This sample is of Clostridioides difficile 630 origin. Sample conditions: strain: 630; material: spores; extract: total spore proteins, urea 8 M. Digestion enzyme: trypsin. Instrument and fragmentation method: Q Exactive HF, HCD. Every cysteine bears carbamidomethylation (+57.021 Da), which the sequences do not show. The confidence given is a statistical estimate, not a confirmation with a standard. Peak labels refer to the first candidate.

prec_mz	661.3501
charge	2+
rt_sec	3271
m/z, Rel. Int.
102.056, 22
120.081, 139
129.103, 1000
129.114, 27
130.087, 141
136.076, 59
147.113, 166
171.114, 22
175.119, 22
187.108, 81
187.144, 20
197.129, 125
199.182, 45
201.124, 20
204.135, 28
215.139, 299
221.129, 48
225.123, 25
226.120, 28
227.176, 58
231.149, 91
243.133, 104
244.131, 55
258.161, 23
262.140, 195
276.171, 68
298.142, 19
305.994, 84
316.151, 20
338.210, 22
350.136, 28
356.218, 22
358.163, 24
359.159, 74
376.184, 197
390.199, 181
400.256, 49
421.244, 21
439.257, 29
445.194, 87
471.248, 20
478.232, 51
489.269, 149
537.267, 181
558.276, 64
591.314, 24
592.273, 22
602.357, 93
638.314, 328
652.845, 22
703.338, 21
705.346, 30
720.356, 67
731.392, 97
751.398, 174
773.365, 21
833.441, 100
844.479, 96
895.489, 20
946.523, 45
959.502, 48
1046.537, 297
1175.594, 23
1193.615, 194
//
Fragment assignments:
mz,ion
147.113,y1+
262.140,y2+
376.184,y3+
489.269,y4+
602.357,y5+
731.392,y6+
844.479,y7+
959.502,y8+
1046.537,y9+
1193.615,y10+
276.171,b2+
478.232,b4+
591.314,b5+
720.356,b6+
833.441,b7+
946.523,b8+
1175.594,b10+
129.103,y1-H2O+
130.087,y1-NH3+
244.131,y2-H2O+
359.159,y3-NH3+
258.161,b2-H2O+
652.845,p-NH3++
199.182,internal IL-CO
215.139,internal IE-CO
225.123,internal IE-H2O
227.176,internal IL
243.133,internal IE
298.142,internal SDI-H2O
316.151,internal SDI
338.210,internal IEI-H2O
350.136,internal FSD
356.218,internal IEI
358.163,internal DIE
445.194,internal SDIE
471.248,internal DIEI
102.056,imm. E
120.081,imm. F
ID: KFSDIEILNDK - highly likely
Molecular formula: C59H96N14O20; Monoisotopic mass: 1320.6925 Da; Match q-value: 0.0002; From protein: Shikimate kinase (aroK, Q187E9); Residues: 143-153; Precursor neutral mass: 1320.686 Da; Residues the ladder does not order: none